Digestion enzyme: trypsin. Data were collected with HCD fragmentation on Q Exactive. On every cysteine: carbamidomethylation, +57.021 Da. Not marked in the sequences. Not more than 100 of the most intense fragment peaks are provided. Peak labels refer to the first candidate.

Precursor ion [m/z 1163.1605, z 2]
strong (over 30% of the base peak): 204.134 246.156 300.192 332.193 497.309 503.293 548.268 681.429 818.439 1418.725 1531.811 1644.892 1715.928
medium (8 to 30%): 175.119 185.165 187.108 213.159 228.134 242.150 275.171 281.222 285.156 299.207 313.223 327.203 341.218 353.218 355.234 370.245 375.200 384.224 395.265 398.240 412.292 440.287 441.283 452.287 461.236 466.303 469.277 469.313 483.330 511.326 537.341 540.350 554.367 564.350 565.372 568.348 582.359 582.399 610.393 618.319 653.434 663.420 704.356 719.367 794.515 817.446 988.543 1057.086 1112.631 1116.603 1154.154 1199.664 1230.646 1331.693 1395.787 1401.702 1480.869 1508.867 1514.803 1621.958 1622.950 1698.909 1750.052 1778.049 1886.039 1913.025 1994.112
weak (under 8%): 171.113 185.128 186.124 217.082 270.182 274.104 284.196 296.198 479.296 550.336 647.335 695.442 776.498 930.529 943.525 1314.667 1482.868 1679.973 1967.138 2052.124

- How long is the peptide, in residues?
  It contains 23 residues.

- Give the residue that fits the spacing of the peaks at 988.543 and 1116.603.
  The gap comes to 128.060. The residue that fits is glutamine (Q), residue mass 128.059.

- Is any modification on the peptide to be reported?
  None.

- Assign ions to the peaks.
  175.119 is y1, 246.156 is y2, 375.200 is y3, 503.293 is y4, 618.319 is y5, 719.367 is y6, 818.439 is y7, 988.543 is y9, 1116.603 is y10, 1230.646 is y11, 1331.693 is y12, 1418.725 is y13, 1531.811 is y14, 1644.892 is y15, 1715.928 is y16, 1886.039 is y18, 943.525 is y18++, 1057.086 is y21++, 213.159 is b2, 270.182 is b3, 327.203 is b4, 440.287 is b5, 497.309 is b6, 610.393 is b7, 681.429 is b8, 794.515 is b9, 1314.667 is y12-NH3, 1401.702 is y13-NH3, 1698.909 is y16-NH3, 479.296 is b6-H2O, 663.420 is b8-H2O, 776.498 is b9-H2O, 185.165 is a2, 299.207 is a4, 412.292 is a5, 469.313 is a6, 582.399 is a7, 653.434 is a8, 1154.154 is precursor-H2O++, 171.113 is int LG, 185.128 is int IA, 217.082 is int TD, 228.134 is int LGG, 242.150 is int GIA, 284.196 is int LGI, 285.156 is int GGLG, 341.218 is int LGGL, 355.234 is int LGIA, 398.240 is int QGIV

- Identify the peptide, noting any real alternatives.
  VLGGLGIAILSTNQGIVTDKEAR [0.99]

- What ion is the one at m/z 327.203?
  The signal at m/z 327.203 corresponds to b4, namely the first 4 residues (VLGG), charge 1+.